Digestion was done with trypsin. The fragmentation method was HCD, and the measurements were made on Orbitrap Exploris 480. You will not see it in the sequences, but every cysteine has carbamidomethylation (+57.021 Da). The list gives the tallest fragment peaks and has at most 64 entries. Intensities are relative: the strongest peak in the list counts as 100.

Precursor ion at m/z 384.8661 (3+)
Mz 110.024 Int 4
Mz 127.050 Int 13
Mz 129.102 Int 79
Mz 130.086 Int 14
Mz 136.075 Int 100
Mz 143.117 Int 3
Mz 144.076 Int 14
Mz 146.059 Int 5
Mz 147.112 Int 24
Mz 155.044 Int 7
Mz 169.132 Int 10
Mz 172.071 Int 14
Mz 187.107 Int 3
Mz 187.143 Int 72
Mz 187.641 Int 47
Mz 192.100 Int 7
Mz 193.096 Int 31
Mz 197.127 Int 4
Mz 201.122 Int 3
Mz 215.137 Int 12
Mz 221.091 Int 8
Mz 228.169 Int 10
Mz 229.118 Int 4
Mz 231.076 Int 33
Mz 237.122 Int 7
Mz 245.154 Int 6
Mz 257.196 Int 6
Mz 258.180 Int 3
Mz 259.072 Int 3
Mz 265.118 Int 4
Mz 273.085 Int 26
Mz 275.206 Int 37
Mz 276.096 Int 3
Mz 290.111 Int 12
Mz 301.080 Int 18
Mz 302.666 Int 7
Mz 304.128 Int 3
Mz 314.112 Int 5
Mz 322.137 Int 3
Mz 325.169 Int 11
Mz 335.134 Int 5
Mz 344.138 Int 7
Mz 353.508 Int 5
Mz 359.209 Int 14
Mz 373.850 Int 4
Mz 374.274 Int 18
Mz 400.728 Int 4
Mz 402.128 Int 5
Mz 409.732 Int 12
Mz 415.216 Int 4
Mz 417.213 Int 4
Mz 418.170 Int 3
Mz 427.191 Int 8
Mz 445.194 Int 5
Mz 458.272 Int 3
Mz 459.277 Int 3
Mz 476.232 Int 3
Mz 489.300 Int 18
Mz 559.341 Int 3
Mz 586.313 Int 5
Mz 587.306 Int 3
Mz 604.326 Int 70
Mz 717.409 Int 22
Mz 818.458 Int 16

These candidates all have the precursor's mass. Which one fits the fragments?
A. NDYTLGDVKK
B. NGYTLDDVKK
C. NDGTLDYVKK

Answer: B

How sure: secure, 99%
Matched peaks: 147.112 y1, 275.206 y2, 374.274 y3, 187.641 y3++, 489.300 y4, 245.154 y4++, 604.326 y5, 302.666 y5++, 717.409 y6, 359.209 y6++, 818.458 y7, 409.732 y7++, 172.071 b2, 335.134 b3, 129.102 y1-H2O, 130.086 y1-NH3, 257.196 y2-H2O, 258.180 y2-NH3, 586.313 y5-H2O, 587.306 y5-NH3, 400.728 y7-H2O++, 155.044 b2-NH3, 418.170 b4-H2O, 144.076 a2, 187.143 internal TL-CO, 193.096 internal GY-CO, 197.127 internal TL-H2O, 201.122 internal LD-CO, 215.137 internal TL, 221.091 internal GY, 228.169 internal VK, 229.118 internal LD, 237.122 internal YT-CO, 265.118 internal YT, 304.128 internal GYT-H2O, 322.137 internal GYT, 445.194 internal TLDD, 136.075 immonium Y